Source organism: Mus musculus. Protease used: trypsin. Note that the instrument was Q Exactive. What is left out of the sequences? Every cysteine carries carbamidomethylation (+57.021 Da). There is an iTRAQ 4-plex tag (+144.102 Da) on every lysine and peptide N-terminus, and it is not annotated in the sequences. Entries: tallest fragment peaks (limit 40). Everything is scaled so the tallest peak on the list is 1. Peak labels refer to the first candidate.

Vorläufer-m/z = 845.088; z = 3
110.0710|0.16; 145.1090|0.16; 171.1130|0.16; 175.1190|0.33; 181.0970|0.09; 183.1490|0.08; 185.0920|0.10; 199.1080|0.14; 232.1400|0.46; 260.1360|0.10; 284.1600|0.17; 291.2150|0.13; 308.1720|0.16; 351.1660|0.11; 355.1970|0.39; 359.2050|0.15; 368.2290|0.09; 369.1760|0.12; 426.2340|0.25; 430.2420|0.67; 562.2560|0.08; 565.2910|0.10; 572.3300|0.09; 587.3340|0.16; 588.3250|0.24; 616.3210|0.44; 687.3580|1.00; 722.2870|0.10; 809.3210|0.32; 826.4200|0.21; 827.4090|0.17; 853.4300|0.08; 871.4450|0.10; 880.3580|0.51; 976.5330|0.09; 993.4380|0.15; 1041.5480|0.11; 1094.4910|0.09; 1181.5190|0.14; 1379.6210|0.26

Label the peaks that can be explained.
145.1090 cleaved tag
171.1130 VA internal
175.1190 y1
181.0970 PT-H2O internal
185.0920 PS internal
199.1080 PT internal
232.1400 y2
260.1360 b1
355.1970 PSIG internal
359.2050 b2
430.2420 b3
562.2560 y5
588.3250 a4
616.3210 b4
687.3580 b5
722.2870 y6
809.3210 y7
853.4300 b7-H2O
871.4450 b7
880.3580 y8
993.4380 y9
1041.5480 b9
1094.4910 y10
1181.5190 y11
1379.6210 y13

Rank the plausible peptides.
DVAWAPSIGLPTSTIASCSQDGR
Confidence in the match: 0.99

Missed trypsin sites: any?
Zero.

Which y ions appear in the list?
y1, y2, y5, y6, y7, y8, y9, y10, y11 and y13.

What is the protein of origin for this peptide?
Protein SEC13 homolog (Sec13, Q9D1M0), residues 217 to 239.

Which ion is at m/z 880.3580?
The signal at m/z 880.3580 is annotated y8: the last 8 residues (ASCSQDGR), charge 1+.